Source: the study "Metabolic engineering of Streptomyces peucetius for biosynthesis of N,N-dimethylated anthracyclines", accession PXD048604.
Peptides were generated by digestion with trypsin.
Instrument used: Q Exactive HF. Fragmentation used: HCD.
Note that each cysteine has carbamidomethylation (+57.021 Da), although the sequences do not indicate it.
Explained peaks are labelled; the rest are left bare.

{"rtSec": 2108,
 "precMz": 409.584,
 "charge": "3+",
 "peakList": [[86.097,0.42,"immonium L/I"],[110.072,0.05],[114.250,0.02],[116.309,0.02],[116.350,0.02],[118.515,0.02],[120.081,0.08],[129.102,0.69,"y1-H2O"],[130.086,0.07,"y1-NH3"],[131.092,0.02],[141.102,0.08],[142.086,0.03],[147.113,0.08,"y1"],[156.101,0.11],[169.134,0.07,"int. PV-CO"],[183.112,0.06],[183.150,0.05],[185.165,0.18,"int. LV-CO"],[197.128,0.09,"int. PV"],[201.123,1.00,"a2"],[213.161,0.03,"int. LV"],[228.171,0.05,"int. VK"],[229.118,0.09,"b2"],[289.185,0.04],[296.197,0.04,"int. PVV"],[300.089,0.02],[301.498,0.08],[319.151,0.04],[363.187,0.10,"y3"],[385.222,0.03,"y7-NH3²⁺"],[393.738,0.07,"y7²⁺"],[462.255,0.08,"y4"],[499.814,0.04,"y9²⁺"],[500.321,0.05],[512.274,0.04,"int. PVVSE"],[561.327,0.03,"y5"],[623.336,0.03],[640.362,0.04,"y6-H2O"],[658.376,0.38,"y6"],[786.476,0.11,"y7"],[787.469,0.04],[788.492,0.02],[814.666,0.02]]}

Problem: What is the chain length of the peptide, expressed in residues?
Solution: 11 residues in total.

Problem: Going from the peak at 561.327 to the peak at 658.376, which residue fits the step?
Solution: The gap equals 97.049 and corresponds to proline (P), which has a residue mass of 97.053.

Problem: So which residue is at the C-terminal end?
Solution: Lysine (K).

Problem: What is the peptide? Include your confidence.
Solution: DILVKPVVSEK [99%]

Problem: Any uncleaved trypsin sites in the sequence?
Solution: The peptide contains none.

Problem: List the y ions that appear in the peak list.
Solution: y1, y3, y4, y5, y6, y7 and y9.

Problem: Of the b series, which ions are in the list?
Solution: b2.